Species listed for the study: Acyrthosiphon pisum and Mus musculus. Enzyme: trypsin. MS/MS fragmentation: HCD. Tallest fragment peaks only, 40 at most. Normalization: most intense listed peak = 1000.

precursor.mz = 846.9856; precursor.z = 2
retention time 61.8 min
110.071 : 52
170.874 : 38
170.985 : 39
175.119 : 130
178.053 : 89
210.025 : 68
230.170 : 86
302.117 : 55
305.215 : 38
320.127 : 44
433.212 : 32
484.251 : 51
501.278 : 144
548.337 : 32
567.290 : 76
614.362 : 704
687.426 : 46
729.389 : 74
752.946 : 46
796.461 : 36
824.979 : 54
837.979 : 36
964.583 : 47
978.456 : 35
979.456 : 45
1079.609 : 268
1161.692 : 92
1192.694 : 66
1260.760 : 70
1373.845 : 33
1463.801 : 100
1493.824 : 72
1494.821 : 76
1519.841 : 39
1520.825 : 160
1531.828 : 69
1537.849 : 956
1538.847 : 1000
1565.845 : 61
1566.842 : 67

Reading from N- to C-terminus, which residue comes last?
Arginine, written R.

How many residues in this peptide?
The peptide has 13 residues.

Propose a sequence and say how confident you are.
#1 TSMLVK(tmtpro)DLPTGAR | 0.99

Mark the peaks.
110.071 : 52 unassigned
170.874 : 38 unassigned
170.985 : 39 unassigned
175.119 : 130 y1
178.053 : 89 unassigned
210.025 : 68 unassigned
230.170 : 86 unassigned
302.117 : 55 b3-H2O
305.215 : 38 cleaved tag
320.127 : 44 b3
433.212 : 32 b4
484.251 : 51 y5-NH3
501.278 : 144 y5
548.337 : 32 unassigned
567.290 : 76 unassigned
614.362 : 704 y6
687.426 : 46 y10 2+
729.389 : 74 y7
752.946 : 46 y11 2+
796.461 : 36 y12 2+
824.979 : 54 unassigned
837.979 : 36 parent-H2O 2+
964.583 : 47 b6
978.456 : 35 unassigned
979.456 : 45 unassigned
1079.609 : 268 b7
1161.692 : 92 y8
1192.694 : 66 b8
1260.760 : 70 y9
1373.845 : 33 y10
1463.801 : 100 unassigned
1493.824 : 72 unassigned
1494.821 : 76 unassigned
1519.841 : 39 unassigned
1520.825 : 160 unassigned
1531.828 : 69 unassigned
1537.849 : 956 unassigned
1538.847 : 1000 unassigned
1565.845 : 61 unassigned
1566.842 : 67 unassigned

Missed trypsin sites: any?
The count is 1, after K6.

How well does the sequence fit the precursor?
Theoretical m/z 846.9855; mass error +0.1 ppm.

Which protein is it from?
Myosin-binding protein C, cardiac-type (Mybpc3, Q3UIK0, Mus musculus), residues 931 to 943.

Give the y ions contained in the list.
y1, y5, y6, y7, y8, y9, y10, y11 and y12.